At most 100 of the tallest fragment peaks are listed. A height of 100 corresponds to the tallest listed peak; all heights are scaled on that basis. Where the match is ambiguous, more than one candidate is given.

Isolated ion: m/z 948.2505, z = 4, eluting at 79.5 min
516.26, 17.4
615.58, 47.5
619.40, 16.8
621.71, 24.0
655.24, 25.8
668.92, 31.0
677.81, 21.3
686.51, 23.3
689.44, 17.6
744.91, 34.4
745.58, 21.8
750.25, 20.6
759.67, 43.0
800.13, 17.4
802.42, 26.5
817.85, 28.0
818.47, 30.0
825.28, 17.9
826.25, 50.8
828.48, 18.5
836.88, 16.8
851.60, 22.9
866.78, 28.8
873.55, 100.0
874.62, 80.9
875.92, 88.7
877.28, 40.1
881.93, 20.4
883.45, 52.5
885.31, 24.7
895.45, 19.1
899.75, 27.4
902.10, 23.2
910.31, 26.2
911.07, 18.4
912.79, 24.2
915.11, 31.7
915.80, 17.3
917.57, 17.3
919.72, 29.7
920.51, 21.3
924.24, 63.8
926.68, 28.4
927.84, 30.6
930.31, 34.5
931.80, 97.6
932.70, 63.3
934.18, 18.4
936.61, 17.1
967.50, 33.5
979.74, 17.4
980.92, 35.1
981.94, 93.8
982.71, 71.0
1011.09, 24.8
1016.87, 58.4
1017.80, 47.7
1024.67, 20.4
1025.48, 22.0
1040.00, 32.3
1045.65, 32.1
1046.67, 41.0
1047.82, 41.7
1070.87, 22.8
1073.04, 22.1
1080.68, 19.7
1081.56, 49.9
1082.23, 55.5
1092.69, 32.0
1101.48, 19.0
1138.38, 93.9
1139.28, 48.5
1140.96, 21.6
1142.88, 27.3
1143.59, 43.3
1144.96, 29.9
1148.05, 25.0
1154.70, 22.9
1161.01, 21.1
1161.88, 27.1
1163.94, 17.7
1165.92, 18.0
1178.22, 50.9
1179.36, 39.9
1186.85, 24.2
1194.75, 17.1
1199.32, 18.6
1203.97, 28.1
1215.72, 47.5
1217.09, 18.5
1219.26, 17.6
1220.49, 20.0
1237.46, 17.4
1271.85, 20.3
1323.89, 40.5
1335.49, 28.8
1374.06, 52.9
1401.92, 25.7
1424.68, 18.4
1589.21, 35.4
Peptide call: [Formyl]-LNGGAMRVPTPNVSLVDLVAELNQEVTAEEVNAALK
Probability: 45%
Next best: LNGGAMRVPT[Formyl]PNVSLVDLVAELNQEVTAEEVNAALK (10%)
The fragments leave the site open.
Fragment ions under the best match: {"y5": 516.26, "y6": 615.58, "y8": 873.55, "b19++": 981.94, "b10": 1025.48, "y10": 1045.65, "b21++": 1081.56, "b22++": 1138.38, "b25++": 1323.89, "y13": 1401.92}

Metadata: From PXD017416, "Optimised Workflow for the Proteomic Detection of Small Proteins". Sample source (organism): Bacillus subtilis subsp. subtilis str. 168. Recorded for this sample: strain: 168 trp+; material: cells (intracellular proteins); extract: Lys-C digest; method: LTQ Orbitrap Elite, CID. Peptide fragmentation: CID. Fragment masses are of low resolution, good to about 0.5 m/z.